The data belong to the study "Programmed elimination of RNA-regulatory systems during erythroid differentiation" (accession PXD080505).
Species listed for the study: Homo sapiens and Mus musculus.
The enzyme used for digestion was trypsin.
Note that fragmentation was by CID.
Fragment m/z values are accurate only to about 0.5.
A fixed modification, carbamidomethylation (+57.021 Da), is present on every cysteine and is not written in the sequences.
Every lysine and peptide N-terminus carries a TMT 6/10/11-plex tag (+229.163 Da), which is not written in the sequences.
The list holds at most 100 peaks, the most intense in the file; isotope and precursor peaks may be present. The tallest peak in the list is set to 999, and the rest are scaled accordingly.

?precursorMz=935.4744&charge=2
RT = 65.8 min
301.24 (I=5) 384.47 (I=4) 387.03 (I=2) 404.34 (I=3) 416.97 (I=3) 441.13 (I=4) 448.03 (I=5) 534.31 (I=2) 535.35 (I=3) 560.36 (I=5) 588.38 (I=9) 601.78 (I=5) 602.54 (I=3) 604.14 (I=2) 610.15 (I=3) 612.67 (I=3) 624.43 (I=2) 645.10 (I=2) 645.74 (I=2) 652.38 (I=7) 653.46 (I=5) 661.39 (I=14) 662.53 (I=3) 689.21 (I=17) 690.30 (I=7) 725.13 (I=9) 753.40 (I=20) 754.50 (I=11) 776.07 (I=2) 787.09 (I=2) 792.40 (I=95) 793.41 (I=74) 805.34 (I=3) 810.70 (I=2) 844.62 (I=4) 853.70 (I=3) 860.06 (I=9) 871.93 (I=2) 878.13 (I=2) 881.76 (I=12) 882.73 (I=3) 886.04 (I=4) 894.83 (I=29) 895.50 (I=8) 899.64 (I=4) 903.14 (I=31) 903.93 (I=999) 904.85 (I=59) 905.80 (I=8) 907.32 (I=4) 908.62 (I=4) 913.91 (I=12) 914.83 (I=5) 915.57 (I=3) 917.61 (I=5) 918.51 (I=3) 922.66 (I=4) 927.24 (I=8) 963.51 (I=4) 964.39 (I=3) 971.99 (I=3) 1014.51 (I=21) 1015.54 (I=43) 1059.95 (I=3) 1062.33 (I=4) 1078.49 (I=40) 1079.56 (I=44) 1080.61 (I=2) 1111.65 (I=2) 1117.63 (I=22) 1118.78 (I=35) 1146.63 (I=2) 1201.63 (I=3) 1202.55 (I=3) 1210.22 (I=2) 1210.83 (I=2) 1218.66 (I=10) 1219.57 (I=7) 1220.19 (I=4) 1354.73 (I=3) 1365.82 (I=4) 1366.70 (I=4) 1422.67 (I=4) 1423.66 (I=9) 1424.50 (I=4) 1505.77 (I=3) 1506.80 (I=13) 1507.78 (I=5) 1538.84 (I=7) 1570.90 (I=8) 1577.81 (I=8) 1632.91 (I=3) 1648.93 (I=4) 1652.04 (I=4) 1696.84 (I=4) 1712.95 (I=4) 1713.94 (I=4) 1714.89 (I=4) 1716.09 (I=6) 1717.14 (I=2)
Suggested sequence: AM(+15.99)GFTPLDMGSLASAR, probability 90%
PTMs: oxidation on M2
Chemical formula: C77[13C]4H133N20[15N]O25S2
Calculated mass: 1868.9327 Da
Bonds covered: 2 of 15
Neutral mass: 1868.934 Da
Peak identities: 792.40 y8, 1117.63 y11, 753.40 b5, 1078.49 b8, 754.50 b5 M+1